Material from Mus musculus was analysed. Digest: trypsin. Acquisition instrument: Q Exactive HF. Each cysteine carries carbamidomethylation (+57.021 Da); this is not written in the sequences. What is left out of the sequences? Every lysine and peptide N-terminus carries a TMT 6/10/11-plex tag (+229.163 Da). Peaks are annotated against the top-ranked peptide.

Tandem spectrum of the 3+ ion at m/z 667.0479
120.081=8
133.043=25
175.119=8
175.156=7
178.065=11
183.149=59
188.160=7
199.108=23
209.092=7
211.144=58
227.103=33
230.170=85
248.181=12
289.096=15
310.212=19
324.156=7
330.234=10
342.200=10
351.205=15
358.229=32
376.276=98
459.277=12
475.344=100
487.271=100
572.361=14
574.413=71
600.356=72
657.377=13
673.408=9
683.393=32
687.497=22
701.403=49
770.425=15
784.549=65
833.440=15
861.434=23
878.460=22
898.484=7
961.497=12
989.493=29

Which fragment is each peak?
[(376.276, "y1 +K"), (475.344, "y2 +V"), (574.413, "y3 +V"), (687.497, "y4 +L"), (784.549, "y5 +P"), (358.229, "b1 +Q"), (487.271, "b2 +E"), (600.356, "b3 +L"), (701.403, "b4 +T"), (861.434, "b5 +C"), (989.493, "b6 +Q"), (683.393, "b4-H2O"), (330.234, "a1"), (459.277, "a2"), (572.361, "a3"), (673.408, "a4"), (833.440, "a5"), (961.497, "a6"), (183.149, "internal PL-CO"), (199.108, "internal PE-CO"), (209.092, "internal PE-H2O"), (211.144, "internal PL"), (227.103, "internal PE"), (289.096, "internal CQ"), (310.212, "internal PLV"), (324.156, "internal PEP"), (133.043, "immonium C(cam)"), (230.170, "whole tag")]

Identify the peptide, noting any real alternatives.
1. QELTCQPEPLVVK (prob. 99%)